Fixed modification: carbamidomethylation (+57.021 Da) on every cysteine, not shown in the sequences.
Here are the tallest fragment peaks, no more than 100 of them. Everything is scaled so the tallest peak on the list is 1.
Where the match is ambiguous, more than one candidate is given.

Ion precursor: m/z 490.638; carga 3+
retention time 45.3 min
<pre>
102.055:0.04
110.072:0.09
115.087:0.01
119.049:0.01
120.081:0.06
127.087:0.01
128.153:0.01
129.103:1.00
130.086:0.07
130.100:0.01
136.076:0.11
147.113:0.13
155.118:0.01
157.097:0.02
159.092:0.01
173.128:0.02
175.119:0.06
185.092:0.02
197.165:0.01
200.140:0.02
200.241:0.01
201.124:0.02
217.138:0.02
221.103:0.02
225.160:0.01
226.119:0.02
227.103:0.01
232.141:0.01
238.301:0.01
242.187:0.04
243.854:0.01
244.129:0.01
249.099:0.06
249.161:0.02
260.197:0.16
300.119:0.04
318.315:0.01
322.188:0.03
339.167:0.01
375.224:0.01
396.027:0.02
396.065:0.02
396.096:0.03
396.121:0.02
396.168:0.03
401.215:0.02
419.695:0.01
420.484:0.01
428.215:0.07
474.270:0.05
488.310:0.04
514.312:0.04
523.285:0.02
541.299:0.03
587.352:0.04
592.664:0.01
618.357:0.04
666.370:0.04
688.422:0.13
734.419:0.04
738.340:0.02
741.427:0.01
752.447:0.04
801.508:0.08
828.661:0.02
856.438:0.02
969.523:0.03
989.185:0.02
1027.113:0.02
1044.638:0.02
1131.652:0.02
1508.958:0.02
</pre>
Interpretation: IKPSDKISLLDLK
P(correct): 0.99
PTMs: none | Calculated mass: 1468.8865 Da | Intensity explained: 56% | Bonds covered: 9 of 12 | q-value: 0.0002 | Protein match: Aconitate hydratase, mitochondrial (A0A3Q0KGR3) | Residues: 712-724 | Organism: Schistosoma mansoni | Precursor neutral mass: 1468.892 Da | Residues whose order the peaks leave open: I1-K2, P3-S4, S8-L9
Labelled peaks: 129.103 is y1-H2O; 260.197 is y2; 147.113 is y1; 688.422 is y6; 801.508 is y7; 428.215 is internal KPSD; 130.086 is y1-NH3; 242.187 is b2; 300.119 is internal PSD; 488.310 is y4; 541.299 is b5; 523.285 is b5-H2O; 1044.638 is y9; 375.224 is y3; 225.160 is b2-NH3

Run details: Organism: Schistosoma mansoni. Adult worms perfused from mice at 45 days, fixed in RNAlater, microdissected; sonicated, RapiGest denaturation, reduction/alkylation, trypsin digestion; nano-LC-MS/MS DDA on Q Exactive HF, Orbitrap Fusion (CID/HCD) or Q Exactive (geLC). Sample conditions: material: esophageal fragment; time: adult, 45 days after mouse infection. The protease here was trypsin.